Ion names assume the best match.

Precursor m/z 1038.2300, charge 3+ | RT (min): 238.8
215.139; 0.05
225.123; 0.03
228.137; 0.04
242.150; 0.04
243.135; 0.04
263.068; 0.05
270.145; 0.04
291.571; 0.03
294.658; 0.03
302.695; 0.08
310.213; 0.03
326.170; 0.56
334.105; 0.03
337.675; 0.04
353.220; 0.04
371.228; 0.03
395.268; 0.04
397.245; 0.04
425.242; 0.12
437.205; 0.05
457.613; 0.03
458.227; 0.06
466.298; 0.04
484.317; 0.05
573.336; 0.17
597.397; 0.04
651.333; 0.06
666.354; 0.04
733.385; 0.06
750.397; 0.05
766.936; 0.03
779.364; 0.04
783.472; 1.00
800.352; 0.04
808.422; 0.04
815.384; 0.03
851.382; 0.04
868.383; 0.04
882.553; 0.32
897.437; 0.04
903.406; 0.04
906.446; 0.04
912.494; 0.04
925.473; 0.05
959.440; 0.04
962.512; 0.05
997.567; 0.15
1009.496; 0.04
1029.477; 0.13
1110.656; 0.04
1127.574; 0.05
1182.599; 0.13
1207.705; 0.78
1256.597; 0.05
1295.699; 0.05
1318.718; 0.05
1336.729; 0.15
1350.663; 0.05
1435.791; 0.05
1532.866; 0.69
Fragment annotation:
- y5, 573.336
- y7 +PL, 783.472
- y8 +V, 882.553
- y9 +D, 997.567
- y10 +L, 1110.656
- y11 +P, 1207.705
- y12 +E, 1336.729
- y13 +V, 1435.791
- y14 +P, 1532.866
- y14++, 766.936
- b4, 371.228
- b5 +L, 484.317
- b6 +L, 597.397
- b9 +YSD, 962.512
- b11 +YG, 1182.599
- b12 +I, 1295.699
- y12-H2O, 1318.718
- b4-H2O, 353.220
- b5-H2O, 466.298
- internal TI, 215.139
- internal VPL, 310.213
- internal EVP, 326.170
- internal EVPV, 425.242
- internal PVEPLD, 651.333
Proposed peptides: {"LASVLLYSDYGIGEVPVEPLDVPLPSTIR": "99%"}
Elemental formula: C144H230N32O44
Calculated monoisotopic mass: 3111.6744 Da
Mass error: -2.0 ppm
Explained intensity: 75%
Bonds covered: 15 of 28
Protein: Bifunctional coenzyme A synthase (COASY, Q13057)
Residues the ladder does not order: L1-V4, Y7-D9, Y10-G11, G13-V15, P23-L24, P25-R29

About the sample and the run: The sample analysed here came from Homo sapiens. The sample: strain: OVISE; material: cultured cells; genotype: ARID1A mutant with tet-inducible wild-type ARID1A; treatment: doxycycline (ARID1A induction); dose: 1 µg/ml; time: 96 h; medium: RPMI 1640 with 10% fetal calf serum. Digestion protease: trypsin. Fragmentation used: HCD.